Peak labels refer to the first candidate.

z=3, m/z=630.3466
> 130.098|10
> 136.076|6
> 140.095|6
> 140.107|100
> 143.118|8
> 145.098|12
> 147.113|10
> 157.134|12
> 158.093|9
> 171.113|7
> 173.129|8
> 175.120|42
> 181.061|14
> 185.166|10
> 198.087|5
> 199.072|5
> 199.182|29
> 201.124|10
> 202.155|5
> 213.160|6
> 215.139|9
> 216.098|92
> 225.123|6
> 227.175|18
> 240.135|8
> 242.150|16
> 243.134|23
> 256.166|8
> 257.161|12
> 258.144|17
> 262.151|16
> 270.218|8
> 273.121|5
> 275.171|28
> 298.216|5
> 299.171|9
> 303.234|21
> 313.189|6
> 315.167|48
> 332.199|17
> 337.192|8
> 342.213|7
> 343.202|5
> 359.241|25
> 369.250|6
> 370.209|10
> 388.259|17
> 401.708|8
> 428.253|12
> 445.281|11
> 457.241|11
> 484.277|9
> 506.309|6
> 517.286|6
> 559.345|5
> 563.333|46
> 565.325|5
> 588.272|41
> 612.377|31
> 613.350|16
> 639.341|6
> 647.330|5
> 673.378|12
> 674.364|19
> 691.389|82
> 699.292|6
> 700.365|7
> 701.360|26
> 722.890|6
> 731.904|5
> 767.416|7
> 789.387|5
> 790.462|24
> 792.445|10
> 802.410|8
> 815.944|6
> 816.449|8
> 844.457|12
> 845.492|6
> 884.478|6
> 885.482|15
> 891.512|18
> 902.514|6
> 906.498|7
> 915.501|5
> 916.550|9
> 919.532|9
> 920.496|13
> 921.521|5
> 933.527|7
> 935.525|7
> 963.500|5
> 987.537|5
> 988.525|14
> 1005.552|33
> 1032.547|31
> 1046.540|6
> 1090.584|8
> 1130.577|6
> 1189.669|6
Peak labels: y1-NH3 at 158.093 | y1 at 175.120 | b2-H2O at 198.087 | b2-NH3 at 199.072 | b2 at 216.098 | internal SNA at 273.121 | b3 at 315.167 | y2-NH3 at 342.213 | y2 at 359.241 | internal NAK(prop) at 370.209 | b4 at 428.253 | internal SNAK(prop) at 457.241 | y3 at 506.309 | y4 at 563.333 | y5-NH3 at 674.364 | y5 at 691.389 | b7 at 700.365 | y12-NH3(2+) at 722.890 | y6 at 790.462 | b8 at 884.478 | y7 at 891.512 | y8-H2O at 987.537 | y8-NH3 at 988.525 | y8 at 1005.552 | y9 at 1189.669
Suggested sequence: SQVISNAK(prop)NTVQGFK(prop)R, probability 90%
Monoisotopic mass: 1888.0167 Da
Error: +0.7 ppm
Matched intensity: 37%
Bonds covered: 12 of 15
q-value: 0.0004
Protein match: Heat shock 70 kDa protein 4 (HSPA4, P34932)
Residues: 54-69
Measured neutral mass: 1888.018 Da

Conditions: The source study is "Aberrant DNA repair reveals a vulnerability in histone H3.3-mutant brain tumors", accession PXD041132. The sample derives from Homo sapiens. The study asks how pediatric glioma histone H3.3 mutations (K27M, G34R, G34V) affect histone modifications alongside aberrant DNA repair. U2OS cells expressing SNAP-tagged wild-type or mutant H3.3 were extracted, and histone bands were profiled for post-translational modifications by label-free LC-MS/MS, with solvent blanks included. Recorded for this sample: strain: U2OS; material: cells (histone gel bands from total extract). The proteins had been digested by trypsin. The fragmentation method was HCD, and the measurements were made on Q Exactive HF.